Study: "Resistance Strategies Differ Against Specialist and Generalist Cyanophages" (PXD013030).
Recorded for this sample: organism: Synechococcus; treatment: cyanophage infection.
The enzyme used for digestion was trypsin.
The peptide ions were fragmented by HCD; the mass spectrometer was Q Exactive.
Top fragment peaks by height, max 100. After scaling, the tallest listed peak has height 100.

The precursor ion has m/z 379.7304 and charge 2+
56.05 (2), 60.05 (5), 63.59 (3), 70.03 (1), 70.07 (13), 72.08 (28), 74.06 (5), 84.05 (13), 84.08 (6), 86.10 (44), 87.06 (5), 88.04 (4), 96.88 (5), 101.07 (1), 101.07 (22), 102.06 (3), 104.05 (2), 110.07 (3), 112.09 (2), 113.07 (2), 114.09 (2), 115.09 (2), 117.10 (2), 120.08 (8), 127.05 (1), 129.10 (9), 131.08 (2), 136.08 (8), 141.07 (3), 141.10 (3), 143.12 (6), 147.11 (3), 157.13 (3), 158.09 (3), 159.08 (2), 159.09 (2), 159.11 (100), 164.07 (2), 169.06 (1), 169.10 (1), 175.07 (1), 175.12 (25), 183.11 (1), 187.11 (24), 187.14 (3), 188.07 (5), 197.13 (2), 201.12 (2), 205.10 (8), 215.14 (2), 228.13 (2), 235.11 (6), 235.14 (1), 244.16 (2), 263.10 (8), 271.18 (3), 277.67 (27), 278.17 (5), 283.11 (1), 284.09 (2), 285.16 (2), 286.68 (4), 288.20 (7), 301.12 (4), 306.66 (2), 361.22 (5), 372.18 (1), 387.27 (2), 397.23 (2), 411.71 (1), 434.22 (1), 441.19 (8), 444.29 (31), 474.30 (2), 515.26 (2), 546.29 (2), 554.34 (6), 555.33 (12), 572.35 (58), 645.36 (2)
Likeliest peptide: SVQGVLR
Probability: 0.99
Elemental formula: C32H59N11O10; Matched intensity: 63%; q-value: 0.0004; Precursor neutral mass: 757.446 Da
Annotated peaks:
m/z 159.11: a2
m/z 572.35: y5
m/z 86.10: immonium L/I
m/z 444.29: y4
m/z 72.08: immonium V
m/z 175.12: y1
m/z 187.11: b2
m/z 101.07: immonium Q
m/z 84.05: immonium Q-NH3
m/z 555.33: y5-NH3
m/z 288.20: y2
m/z 60.05: a1
m/z 286.68: y5++
m/z 158.09: y1-NH3
m/z 271.18: y2-NH3
m/z 112.09: immonium R-NH3
m/z 387.27: y3
m/z 228.13: VQ internal
m/z 285.16: VQG internal
m/z 169.10: b2-H2O